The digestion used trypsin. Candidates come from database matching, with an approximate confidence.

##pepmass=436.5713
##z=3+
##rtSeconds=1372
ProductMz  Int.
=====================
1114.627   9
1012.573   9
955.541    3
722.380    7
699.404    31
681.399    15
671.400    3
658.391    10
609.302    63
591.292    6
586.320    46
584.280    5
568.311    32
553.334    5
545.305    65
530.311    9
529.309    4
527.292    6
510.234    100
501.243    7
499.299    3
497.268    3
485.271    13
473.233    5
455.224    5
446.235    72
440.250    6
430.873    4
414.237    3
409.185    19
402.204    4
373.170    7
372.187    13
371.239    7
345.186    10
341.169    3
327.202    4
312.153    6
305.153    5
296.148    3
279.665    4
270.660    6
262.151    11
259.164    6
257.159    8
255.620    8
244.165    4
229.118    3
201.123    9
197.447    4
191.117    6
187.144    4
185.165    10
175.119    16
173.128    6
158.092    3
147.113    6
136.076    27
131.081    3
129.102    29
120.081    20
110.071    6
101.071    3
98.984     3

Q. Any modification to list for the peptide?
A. Yes (oxidation on M10).

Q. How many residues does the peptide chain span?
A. 12 residues.

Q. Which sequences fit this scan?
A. AGKDLTIVTM[Oxidation]SR 99%

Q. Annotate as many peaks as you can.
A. 510.23 -> y4, 446.24 -> y4-CH4SO, 545.31 -> y5-CH4SO, 609.30 -> y5, 586.32 -> b6, 568.31 -> b6-H2O, 699.40 -> b7, 120.08 -> b3-H2O(2+), 409.19 -> y3, 175.12 -> y1, 681.40 -> b7-H2O, 485.27 -> b5, 372.19 -> b4, 262.15 -> y2, 345.19 -> y3-CH4SO, 658.39 -> y6-CH4SO, 201.12 -> int(VT), 257.16 -> b3, 255.62 -> y4(2+), 722.38 -> y6, 173.13 -> int(VT-CO), 591.29 -> y5-H2O, 305.15 -> y5(2+), 158.09 -> y1-NH3, 229.12 -> int(DL), 296.15 -> y5-H2O(2+), 101.07 -> a2, 414.24 -> int(GKDL)